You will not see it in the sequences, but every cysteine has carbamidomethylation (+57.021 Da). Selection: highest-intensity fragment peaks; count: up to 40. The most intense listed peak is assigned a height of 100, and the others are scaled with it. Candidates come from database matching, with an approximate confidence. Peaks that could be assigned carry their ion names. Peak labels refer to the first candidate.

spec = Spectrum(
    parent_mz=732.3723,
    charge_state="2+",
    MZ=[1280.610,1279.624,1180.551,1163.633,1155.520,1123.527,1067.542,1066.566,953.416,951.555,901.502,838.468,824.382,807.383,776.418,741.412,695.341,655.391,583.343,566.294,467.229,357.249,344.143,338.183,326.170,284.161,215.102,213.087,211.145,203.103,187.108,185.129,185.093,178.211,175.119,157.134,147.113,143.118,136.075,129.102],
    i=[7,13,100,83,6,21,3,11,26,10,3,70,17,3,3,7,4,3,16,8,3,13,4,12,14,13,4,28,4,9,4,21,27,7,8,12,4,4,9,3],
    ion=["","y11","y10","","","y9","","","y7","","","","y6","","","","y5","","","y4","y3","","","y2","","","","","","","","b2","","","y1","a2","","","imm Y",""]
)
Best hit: LAVGGLEEEVEYR
Probability: 99%
Other candidates: nothing close
PTMs: none; Elemental formula: C64H102N16O23; Calculated mass: 1462.7304 Da; Bond coverage: 10 of 12; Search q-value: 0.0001; Precursor neutral mass: 1462.730 Da; Order not fixed by the main ion series: L1-A2, G5-L6

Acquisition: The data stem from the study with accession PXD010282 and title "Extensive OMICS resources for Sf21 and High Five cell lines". The study's record names Spodoptera frugiperda and Trichoplusia ni. Cell pellets lysed by sonication in RapiGest, reduced/alkylated, TCA precipitated, LysC/trypsin digested, HLB desalted, offline high-pH RP fractionation into 10 pooled fractions; nanoLC-MS/MS DDA HCD on Orbitrap Fusion Lumos. Recorded for this sample: strain: High Five; material: cells; extract: tryptic peptides, high pH reversed-phase prefractionated; method: MaxQuant Andromeda peak list, HCD FTMS. The digesting enzyme was trypsin. Fragment peaks have been charge-reduced to 1+ wherever their charge could be determined.